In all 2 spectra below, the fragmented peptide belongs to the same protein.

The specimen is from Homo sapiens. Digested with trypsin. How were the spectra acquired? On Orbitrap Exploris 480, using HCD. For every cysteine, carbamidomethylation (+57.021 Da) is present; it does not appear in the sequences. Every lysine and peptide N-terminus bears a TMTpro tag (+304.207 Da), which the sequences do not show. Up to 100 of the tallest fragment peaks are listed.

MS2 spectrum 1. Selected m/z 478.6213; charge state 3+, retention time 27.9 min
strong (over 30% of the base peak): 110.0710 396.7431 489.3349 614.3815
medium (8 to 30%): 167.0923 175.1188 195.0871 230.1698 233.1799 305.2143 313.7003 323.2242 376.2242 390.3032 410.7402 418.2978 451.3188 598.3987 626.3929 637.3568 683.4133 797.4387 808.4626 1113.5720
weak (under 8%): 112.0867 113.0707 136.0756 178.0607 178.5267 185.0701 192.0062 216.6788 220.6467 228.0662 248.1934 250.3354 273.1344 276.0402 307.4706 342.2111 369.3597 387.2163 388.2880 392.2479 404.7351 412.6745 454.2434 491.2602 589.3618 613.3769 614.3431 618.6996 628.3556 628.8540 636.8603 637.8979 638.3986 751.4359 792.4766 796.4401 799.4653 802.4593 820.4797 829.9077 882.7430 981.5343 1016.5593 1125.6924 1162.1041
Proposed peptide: IAHGHYK
Reliability: 99%
Fragment matches: 451.32 is y1; 614.38 is y2; 751.44 is y3; 376.22 is y3^2; 808.46 is y4; 404.74 is y4^2; 1016.56 is y6; 418.30 is b1; 489.33 is b2; 626.39 is b3; 313.70 is b3^2; 683.41 is b4; 342.21 is b4^2; 820.48 is b5; 410.74 is b5^2; 802.46 is b5-18; 390.30 is a1; 598.40 is a3; 792.48 is a5; 167.09 is int(HG-28); 195.09 is int(HG); 110.07 is H immonium; 136.08 is Y immonium; 305.21 is whole tag

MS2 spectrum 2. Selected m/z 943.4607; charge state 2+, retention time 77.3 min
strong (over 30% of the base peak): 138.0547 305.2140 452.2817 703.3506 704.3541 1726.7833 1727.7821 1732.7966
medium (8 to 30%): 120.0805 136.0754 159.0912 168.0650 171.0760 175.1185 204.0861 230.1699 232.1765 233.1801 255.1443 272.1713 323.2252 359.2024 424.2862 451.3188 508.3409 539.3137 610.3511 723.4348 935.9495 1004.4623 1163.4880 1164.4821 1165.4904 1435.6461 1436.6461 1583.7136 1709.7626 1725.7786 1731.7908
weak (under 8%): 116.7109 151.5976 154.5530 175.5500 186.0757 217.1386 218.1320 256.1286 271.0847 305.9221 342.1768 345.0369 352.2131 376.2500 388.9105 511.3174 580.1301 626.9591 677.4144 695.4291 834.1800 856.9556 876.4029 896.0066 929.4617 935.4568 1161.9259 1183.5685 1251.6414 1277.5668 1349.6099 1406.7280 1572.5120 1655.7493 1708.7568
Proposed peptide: FSAICQGDGTWSPR
Reliability: 99%
Fragment matches: 175.12 is y1; 272.17 is y2; 359.20 is y3; 703.35 is y6; 1163.49 is y10; 452.28 is b1; 539.31 is b2; 610.35 is b3; 723.43 is b4; 1183.57 is b8; 255.14 is y2-17; 342.18 is y3-17; 424.29 is a1; 511.32 is a2; 120.08 is F immonium; 159.09 is W immonium; 305.21 is whole tag; 1164.48 is y10 isotope; 1165.49 is y10 2nd isotope

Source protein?
C4b-binding protein alpha chain (C4BPA, P04003).

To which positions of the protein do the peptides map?
FSAICQGDGTWSPR (405-418), IAHGHYK (432-438).

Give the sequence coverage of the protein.
Covered residues: 21/597 (4%).